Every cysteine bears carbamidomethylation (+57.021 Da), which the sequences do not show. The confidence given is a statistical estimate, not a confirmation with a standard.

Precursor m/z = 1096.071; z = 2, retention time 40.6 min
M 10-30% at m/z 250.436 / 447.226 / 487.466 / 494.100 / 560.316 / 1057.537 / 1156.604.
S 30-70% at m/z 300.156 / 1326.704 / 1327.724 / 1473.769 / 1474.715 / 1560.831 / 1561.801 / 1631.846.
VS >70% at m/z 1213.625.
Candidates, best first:
1. IADLFASFLGVEDRPIQAASA, 99%
Modified residues: none | Chemical formula: C99H155N25O31 | Intensity explained: 72% | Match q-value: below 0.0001 | Observed mass: 2190.127 Da | Order not fixed by the main ion series: I1-D3, L4-F5, E12-P15, Q17-A21
Labelled peaks: 447.23 is y5 | 1057.54 is y10 | 1156.60 is y11 | 1213.63 is y12 | 1326.70 is y13 | 1473.77 is y14 | 1560.83 is y15 | 300.16 is b3 | 560.32 is b5 | 1631.85 is b15

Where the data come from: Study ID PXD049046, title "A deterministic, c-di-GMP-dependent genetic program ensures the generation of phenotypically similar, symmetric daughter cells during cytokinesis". The sample under study is from Myxococcus xanthus. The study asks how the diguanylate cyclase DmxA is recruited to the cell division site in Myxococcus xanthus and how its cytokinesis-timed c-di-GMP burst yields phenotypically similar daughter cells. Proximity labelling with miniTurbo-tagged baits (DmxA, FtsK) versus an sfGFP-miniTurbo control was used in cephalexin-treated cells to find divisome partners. The sample: material: cells; treatment: biotin 100 µM and cephalexin 35 µg/ml; time: 4 h; medium: 1% CTT liquid medium; extract: streptavidin enrichment of biotinylated proteins, on-bead tryptic digest. Digestion protease: trypsin. Instrument used: Orbitrap Exploris 480. Fragmentation used: HCD.